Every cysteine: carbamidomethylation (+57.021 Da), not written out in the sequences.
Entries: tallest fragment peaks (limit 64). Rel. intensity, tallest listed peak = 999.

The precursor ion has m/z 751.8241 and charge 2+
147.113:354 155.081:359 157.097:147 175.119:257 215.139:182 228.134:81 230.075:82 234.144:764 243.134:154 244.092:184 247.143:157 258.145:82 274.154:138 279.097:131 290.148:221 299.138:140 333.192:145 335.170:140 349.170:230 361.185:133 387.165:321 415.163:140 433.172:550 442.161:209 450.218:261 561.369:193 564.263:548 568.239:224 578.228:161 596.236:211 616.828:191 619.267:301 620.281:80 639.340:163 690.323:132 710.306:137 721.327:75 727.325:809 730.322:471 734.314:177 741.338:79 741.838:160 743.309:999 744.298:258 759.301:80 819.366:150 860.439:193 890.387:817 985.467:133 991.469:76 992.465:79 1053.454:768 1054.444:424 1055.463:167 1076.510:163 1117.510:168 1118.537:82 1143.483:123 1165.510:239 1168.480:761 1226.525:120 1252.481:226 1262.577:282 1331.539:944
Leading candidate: [Carbamyl]-KYDYYYNTDSK (99%)
PTMs: carbamylation on the N-terminus
Chemical formula: C68H91N15O24
Bonds covered: 10 of 10
Observed mass: 1501.634 Da
Order not fixed by the main ion series: none
Annotation:
y1: 147.113
y2: 234.144
int(YD): 279.097
b2: 335.170
y3: 349.170
b3-NH3: 433.172
int(YDY): 442.161
y4: 450.218
y5: 564.263
b4-NH3: 596.236
y6-NH3: 710.306
y6: 727.325
p-NH3++: 743.309
b5-NH3: 759.301
y7: 890.387
y8: 1053.454
y9: 1168.480
b9-NH3: 1252.481
y10: 1331.539

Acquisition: Source organism: Homo sapiens. Experimental condition: strain: NB4; material: cells; medium: RPMI-1640; method: label-free nanoLC-MS/MS, Q Exactive, Top10 HCD. Protein cleavage by trypsin. The peptide ions were fragmented by HCD.